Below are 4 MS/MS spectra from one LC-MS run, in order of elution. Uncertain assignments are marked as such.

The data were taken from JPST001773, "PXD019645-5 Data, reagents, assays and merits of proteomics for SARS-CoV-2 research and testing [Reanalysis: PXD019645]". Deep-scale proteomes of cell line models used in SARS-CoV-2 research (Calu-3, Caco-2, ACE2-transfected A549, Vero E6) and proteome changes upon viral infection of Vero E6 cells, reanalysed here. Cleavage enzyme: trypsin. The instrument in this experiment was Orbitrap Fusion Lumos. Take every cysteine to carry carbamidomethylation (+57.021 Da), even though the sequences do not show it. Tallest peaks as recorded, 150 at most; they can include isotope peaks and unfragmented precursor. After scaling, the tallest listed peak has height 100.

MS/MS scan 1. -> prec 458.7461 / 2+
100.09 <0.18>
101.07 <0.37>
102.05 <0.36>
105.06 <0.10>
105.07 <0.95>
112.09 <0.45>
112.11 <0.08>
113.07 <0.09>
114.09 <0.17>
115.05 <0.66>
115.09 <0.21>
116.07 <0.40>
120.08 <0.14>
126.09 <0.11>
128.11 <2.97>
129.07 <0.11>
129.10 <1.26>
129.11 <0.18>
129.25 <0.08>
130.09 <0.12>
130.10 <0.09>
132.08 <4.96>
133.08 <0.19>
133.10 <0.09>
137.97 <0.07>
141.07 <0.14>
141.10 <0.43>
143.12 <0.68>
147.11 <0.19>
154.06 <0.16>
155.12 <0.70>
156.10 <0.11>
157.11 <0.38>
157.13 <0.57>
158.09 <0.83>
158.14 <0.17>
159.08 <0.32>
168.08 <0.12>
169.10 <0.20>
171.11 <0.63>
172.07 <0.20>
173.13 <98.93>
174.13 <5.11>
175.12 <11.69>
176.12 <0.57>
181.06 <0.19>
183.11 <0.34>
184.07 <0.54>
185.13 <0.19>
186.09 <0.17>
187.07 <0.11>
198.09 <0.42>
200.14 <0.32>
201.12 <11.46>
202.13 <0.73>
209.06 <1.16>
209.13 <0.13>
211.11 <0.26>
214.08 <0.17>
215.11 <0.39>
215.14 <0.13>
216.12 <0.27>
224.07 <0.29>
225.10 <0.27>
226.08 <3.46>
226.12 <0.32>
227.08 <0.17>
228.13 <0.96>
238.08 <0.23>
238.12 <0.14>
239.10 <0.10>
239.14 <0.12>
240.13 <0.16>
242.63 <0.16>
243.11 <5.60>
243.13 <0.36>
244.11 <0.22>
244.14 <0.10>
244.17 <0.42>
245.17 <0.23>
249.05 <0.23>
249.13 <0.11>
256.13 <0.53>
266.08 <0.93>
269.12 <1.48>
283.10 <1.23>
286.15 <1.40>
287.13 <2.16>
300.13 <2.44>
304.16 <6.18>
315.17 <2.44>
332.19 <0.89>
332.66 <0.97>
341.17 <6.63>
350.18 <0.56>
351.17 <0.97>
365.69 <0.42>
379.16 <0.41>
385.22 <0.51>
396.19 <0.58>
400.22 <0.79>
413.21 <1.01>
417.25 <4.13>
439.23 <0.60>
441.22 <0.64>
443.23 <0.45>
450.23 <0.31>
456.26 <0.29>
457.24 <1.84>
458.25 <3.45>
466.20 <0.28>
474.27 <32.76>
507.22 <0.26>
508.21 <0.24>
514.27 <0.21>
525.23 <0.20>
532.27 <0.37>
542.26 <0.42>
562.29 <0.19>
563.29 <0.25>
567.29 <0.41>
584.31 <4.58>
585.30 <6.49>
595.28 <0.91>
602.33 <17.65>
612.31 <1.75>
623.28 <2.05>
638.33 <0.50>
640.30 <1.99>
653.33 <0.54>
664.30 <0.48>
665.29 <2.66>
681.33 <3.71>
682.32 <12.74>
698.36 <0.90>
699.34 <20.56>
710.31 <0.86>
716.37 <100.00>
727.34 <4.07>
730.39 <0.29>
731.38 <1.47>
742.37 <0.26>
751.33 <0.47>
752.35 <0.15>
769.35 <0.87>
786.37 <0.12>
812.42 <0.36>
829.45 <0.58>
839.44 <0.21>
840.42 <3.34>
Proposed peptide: no reliable match

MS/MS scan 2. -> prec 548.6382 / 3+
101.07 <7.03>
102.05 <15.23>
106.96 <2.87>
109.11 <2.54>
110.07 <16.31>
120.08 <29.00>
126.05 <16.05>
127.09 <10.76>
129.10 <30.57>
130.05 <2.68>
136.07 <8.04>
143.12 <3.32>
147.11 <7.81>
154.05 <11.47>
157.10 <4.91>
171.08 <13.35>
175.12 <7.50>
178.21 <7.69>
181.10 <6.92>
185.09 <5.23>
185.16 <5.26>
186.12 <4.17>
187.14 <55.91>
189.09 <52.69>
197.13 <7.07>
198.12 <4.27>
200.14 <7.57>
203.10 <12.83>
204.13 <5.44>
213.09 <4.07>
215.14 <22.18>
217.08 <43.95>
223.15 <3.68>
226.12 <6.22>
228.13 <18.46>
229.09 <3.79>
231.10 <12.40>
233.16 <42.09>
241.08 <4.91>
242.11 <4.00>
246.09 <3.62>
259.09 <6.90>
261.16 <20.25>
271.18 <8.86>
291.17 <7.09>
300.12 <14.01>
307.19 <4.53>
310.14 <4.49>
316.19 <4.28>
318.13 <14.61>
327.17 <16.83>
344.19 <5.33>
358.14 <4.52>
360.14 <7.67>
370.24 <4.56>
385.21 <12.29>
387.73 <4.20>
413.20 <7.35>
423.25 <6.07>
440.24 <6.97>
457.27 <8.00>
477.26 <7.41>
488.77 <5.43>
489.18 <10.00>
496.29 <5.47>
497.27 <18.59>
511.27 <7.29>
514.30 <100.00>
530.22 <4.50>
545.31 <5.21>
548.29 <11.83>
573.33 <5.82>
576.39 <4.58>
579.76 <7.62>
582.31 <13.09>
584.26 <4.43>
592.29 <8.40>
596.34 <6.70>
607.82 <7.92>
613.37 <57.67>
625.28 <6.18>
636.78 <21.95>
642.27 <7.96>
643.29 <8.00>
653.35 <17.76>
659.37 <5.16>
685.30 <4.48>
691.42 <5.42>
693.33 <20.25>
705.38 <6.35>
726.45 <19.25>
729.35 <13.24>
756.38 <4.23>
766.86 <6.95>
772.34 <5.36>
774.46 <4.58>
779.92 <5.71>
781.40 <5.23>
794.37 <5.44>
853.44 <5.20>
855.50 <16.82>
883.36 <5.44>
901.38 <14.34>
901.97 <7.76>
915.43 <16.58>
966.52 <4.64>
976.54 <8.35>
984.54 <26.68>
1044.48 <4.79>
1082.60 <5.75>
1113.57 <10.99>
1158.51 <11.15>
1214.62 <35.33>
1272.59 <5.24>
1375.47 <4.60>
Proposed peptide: unidentified

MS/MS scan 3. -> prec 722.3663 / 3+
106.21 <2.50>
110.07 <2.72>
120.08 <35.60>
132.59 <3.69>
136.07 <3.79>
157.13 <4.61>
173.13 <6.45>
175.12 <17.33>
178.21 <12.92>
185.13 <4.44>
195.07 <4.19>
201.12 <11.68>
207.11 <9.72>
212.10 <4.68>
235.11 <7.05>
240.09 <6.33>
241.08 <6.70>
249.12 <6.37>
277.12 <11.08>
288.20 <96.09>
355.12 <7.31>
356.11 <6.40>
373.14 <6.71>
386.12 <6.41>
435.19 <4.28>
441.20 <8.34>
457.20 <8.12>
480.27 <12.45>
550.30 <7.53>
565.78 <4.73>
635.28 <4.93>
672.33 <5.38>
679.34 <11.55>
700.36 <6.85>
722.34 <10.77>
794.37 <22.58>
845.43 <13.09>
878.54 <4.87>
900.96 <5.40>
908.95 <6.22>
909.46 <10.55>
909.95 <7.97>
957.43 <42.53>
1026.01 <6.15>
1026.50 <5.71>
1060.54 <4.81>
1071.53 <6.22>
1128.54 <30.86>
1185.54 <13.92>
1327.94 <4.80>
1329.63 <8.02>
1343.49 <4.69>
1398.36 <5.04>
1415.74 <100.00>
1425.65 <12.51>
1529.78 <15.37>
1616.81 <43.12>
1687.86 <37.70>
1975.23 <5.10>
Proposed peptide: no peptide assigned

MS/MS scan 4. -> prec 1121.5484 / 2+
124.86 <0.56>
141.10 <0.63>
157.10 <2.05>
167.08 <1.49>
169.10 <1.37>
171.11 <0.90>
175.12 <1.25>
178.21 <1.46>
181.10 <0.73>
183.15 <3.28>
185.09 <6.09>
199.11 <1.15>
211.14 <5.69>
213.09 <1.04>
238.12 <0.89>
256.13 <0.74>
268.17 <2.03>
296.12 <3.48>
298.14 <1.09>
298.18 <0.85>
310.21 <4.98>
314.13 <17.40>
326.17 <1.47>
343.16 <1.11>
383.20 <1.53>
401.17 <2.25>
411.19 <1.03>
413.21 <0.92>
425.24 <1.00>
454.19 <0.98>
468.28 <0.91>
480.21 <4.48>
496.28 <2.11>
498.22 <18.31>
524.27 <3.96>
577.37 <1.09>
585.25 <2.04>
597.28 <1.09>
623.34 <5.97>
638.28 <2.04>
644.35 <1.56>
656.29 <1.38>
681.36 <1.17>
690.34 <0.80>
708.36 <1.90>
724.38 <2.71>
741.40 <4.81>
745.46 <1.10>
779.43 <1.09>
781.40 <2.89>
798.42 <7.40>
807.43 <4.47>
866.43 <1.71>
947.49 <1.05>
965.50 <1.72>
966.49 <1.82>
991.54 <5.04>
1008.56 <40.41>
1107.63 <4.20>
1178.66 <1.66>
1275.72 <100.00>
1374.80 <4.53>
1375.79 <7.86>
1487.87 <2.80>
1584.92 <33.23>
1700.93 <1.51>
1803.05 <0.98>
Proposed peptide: unknown